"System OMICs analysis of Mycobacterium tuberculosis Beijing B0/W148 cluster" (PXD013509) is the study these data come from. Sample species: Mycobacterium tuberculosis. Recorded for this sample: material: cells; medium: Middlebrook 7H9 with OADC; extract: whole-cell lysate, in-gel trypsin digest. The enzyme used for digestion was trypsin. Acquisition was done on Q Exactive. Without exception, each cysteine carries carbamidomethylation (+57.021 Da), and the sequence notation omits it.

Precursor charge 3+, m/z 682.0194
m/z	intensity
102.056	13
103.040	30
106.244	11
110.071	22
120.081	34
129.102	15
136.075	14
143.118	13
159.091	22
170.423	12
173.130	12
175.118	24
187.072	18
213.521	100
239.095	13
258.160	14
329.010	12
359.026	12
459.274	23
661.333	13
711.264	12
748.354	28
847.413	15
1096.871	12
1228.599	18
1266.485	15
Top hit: GEFLGGAIAPGVQVSSDAAAAR
Match confidence: fairly confident
Modified residues: none
Calculated mass: 2043.0385 Da
Explained intensity: 32%
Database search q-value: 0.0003
Taxon: Mycobacterium tuberculosis
Neutral mass: 2043.036 Da
Assigned peaks: 102.06 (Imm-E), 120.08 (Imm-F), 175.12 (y1), 187.07 (b2), 459.27 (y5), 661.33 (y7), 748.35 (y8), 847.41 (y9)